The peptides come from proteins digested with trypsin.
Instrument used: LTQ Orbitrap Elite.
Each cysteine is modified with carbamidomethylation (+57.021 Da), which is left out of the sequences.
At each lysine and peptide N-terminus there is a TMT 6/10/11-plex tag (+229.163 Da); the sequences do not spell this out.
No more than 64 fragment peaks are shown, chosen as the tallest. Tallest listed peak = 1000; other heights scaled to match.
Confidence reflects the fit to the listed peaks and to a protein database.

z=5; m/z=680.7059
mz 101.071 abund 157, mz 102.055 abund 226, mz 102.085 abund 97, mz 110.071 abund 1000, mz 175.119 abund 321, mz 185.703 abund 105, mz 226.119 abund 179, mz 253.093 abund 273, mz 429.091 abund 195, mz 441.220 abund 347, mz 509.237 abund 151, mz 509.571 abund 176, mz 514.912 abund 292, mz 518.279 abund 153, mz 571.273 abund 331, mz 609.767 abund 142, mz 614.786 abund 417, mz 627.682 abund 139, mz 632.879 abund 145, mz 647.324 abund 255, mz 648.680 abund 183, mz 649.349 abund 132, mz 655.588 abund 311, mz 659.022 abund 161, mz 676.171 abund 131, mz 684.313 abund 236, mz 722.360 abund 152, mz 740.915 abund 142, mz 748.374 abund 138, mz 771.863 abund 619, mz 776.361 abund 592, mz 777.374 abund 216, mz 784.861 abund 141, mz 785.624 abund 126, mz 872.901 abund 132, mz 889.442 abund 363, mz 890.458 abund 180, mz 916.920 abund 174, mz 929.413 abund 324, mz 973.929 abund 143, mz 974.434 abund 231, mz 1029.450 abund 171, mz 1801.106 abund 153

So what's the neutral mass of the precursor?
Evaluating 5 × (m/z − 1.00728) gives 3398.493 Da.

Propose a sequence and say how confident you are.
GGSSEELHDSPQDSSDPARPGNEHQDHER
Confidence: high, 99%

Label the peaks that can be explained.
101.071	imm(Q)
102.055	imm(E)
110.071	imm(H)
175.119	y1
226.119	PQ internal
253.093	HD internal
441.220	y3
509.237	EELH internal
514.912	y13+++
518.279	b4
571.273	b9++
609.767	y10++
614.786	b10++
647.324	b5
684.313	y5
748.374	a6
771.863	y13++
776.361	b6
784.861	b13++
872.901	y15++
889.442	b7
929.413	b16++
973.929	y17++
974.434	y17++ 13C
1029.450	y18-NH3++

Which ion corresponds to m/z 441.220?
The peak at m/z 441.220 is y3: the last 3 residues (HER), charge 1+.

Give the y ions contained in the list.
y1, y3, y5, y10, y13, y15 and y17.

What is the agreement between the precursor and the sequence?
Taking 680.7062 as the calculated m/z, the error equals -0.5 ppm.